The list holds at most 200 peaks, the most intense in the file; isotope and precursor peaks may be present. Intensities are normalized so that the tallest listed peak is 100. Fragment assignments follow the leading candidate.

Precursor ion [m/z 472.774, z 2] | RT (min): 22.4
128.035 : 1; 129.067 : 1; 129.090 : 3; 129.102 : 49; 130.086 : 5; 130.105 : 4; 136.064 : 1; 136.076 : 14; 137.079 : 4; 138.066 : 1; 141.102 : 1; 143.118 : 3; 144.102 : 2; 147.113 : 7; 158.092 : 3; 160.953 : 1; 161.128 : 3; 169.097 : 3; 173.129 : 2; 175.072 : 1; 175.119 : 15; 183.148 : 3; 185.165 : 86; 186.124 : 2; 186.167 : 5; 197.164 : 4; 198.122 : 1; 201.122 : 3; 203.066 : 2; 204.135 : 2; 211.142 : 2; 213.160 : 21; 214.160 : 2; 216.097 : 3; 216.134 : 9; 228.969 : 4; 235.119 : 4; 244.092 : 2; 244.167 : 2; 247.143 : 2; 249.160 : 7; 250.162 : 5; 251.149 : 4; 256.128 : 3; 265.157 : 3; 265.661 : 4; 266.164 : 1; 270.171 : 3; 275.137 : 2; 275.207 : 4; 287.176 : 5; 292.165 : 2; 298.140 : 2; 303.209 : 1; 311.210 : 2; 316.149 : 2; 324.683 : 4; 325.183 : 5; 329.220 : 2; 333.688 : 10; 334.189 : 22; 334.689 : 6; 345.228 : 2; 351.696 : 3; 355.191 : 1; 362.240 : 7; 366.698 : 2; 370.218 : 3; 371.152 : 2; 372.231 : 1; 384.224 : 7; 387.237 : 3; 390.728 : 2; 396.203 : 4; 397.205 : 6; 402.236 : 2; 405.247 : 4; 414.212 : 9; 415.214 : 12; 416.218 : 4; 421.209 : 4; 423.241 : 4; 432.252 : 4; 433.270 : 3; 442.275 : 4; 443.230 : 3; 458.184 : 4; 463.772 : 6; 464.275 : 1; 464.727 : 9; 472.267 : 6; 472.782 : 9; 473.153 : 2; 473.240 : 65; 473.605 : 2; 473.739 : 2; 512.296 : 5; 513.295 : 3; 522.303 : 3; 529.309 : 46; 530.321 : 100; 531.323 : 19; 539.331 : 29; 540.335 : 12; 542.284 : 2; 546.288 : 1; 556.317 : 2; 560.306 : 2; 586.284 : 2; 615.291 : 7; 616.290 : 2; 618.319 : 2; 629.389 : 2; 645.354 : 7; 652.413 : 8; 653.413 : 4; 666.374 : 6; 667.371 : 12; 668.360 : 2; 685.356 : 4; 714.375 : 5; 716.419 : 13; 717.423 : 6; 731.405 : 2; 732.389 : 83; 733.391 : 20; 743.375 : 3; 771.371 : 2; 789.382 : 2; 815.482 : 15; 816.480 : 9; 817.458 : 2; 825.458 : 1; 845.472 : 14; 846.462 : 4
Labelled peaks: y1 +K (147.113); y2 +K (275.207); y3 +S (362.240); y4 +A (433.270); y5 +P (530.321); y6 +D (645.354); y7 +S (732.389); y7(2+) (366.698); y8 +I (845.472); y8(2+) (423.241); b2 +VI (213.160); b4 +SD (415.214); y1-H2O (129.102); y1-NH3 (130.086); y7-H2O (714.375); b4-H2O (397.205); a2 (185.165); p-H2O(2+) (463.772); int PA-CO (141.102); int PA (169.097); int IS-CO (173.129); int SD-CO (175.072); int SK-H2O (198.122); int IS (201.122); int SD (203.066); int SK (216.134); int PAS (256.128); int ISD-H2O (298.140); int ISD (316.149); int PASK (384.224); y1-H2O iso1 (130.105); a2 iso1 (186.167); b4 iso1 (416.218); p-H2O(2+) iso1 (464.275); y5 iso1 (531.323); y7 iso1 (733.391)
Plausible peptides:
  VISDPASKK [secure]
Monoisotopic mass: 943.5338 Da | Intensity explained: 49% | Bonds covered: 8 of 8 | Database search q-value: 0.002 | Neutral mass: 943.533 Da | Peptide ends: one end was not made by the enzyme

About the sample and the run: Recorded for this sample: organism: Metallosphaera javensis; material: whole cells; treatment: none (host monoculture). Proteins were cut into peptides with trypsin. Instrument = Orbitrap Exploris 480; fragmentation = HCD.